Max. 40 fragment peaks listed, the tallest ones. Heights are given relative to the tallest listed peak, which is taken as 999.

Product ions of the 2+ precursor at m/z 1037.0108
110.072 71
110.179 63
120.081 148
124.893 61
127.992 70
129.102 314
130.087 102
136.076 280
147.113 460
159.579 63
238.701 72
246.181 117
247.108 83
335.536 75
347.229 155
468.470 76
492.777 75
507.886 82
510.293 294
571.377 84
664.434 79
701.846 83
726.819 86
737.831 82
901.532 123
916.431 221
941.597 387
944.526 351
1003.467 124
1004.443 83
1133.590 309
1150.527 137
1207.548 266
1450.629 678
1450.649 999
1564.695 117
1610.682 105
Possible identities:
  RLEASETESFGNEIYTVK	firm, 99%
Precursor error: +0.4 ppm | Intensity explained: 52% | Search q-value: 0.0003 | Source protein: mRNA cap guanine-N(7) methyltransferase (RNMT, O43148) | Species: Homo sapiens | Measured neutral mass: 2072.007 Da | Residues the ladder does not order: R1-E8, N12-E13
Ion assignments: b(13)+ at 1450.65, y(1)+ at 147.11, y(1)-H2O+ at 129.10, y(4)+ at 510.29, imm(Y) at 136.08, b(11)+ at 1207.55, b(8)+ at 916.43, y(3)+ at 347.23, imm(F) at 120.08, b(10)+ at 1150.53, b(9)+ at 1003.47, y(2)+ at 246.18, y(1)-NH3+ at 130.09

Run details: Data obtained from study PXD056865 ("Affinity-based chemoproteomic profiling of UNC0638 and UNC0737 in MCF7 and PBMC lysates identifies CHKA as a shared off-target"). The sample was sourced from Homo sapiens. Recorded for this sample: strain: MCF7; material: whole cell lysate; extract: affinity pull-down on immobilised UNC0965 (biotinylated UNC0638). The proteins underwent trypsin digestion. The spectra were recorded on Q Exactive. Fragments with a clear isotope pattern were recalculated as singly charged ions.